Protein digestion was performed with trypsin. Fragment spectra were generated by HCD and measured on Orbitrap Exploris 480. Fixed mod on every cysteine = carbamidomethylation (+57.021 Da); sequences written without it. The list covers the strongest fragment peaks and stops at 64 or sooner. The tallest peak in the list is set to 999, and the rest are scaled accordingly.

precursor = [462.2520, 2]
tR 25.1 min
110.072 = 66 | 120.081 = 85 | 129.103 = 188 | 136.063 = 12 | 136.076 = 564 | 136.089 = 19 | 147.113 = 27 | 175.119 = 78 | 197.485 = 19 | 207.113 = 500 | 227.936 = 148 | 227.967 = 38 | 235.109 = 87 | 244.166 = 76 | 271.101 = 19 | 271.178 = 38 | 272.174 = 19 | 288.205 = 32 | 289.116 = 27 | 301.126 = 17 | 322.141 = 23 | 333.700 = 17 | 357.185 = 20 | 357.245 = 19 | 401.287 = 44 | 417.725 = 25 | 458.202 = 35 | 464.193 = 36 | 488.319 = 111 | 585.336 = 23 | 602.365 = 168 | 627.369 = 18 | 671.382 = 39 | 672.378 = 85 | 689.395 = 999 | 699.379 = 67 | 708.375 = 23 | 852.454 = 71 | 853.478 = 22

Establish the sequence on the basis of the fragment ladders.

Neutral mass 922.489 Da (precursor m/z 462.2520, 2+).

Take water plus a proton (19.018) as the start and read the y series from the C-terminus:
y1 175.119: +156.101 = R
y2 288.205: +113.086 = L/I
y3 401.287: +113.082 = L/I
y4 488.319: +87.032 = S
y5 602.365: +114.046 = N
y6 689.395: +87.030 = S
y7 852.454: +163.059 = Y
Last y -> MH+ (whole peptide): 71.04 = A

b series, N-terminal residue first, counted from a proton (1.007):
b2 235.109: +234.102 = a gap that fits A + Y, or F + S, or H + P (order open)
b3 322.141: +87.032 = S

The spectrum is assigned to AYSNSIIR, calculated mass 922.487 Da. The steps do not tell L from I, so the letters chosen there are not shown by the ladders.

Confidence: 0.99
Marked peaks:
* 136.08 = immonium Y
* 175.12 = y(1)
* 207.11 = a(2)
* 235.11 = b(2)
* 271.18 = y(2)-17
* 288.21 = y(2)
* 289.12 = internal-SNS
* 322.14 = b(3)
* 401.29 = y(3)
* 417.73 = y(7)-18^2
* 488.32 = y(4)
* 585.34 = y(5)-17
* 602.37 = y(5)
* 671.38 = y(6)-18
* 672.38 = y(6)-17
* 689.40 = y(6)
* 852.45 = y(7)